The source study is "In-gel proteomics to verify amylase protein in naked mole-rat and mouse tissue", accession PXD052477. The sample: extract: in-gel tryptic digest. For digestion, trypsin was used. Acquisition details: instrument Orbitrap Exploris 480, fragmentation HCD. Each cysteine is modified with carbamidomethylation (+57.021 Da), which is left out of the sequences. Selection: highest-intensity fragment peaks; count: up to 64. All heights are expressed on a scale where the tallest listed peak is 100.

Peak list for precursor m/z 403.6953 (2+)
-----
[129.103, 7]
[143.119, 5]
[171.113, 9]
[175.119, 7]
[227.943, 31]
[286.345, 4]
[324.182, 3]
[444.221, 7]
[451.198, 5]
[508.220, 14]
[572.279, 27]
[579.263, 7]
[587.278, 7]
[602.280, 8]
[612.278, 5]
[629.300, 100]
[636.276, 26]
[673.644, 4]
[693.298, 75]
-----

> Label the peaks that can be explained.
629.300 y7-CH4SO
693.298 y7
572.279 y6-CH4SO
636.276 y6
508.220 y4
171.113 b2
175.119 y1
579.263 y5
444.221 y4-CH4SO
143.119 a2
451.198 y3

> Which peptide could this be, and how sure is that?
IGGAGM[+15.9949]ER
How sure: very high

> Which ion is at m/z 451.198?
That peak, m/z 451.198, is y3: the last 3 residues (MER), charge 1+.